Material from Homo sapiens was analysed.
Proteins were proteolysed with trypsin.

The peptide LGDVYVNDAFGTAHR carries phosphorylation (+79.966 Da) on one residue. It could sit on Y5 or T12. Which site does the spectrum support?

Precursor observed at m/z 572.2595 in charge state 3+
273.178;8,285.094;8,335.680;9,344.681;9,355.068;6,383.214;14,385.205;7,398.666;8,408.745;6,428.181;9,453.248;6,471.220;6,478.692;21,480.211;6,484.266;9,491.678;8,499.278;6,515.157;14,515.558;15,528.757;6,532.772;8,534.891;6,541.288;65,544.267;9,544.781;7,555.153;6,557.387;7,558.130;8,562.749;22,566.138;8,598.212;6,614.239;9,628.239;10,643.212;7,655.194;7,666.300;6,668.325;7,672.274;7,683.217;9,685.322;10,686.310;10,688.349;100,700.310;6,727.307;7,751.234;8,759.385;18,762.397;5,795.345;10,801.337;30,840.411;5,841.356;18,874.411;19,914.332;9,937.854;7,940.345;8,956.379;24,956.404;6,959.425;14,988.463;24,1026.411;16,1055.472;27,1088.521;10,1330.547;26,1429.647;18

For y5 at 541.288, y6 at 688.349 and b8 at 956.379, Y5 gives a match and placement on T12 gives none. site: Y5 | peptide: LGDVY(+79.97)VNDAFGTAHR.

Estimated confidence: 0.99
Peaks accounted for: y6-H2O^2 335.680, y6^2 344.681, y3 383.214, b4 385.205, y4 484.266, internal-GDVY(+79.97) 515.157, y13^3 515.558, y5 541.288, y10^2 544.267, b5 628.239, y6 688.349, b6 727.307, y7 759.385, y14^2 801.337, b7 841.356, y8 874.411, b8 956.379, y9 988.463, y11 1330.547, y12 1429.647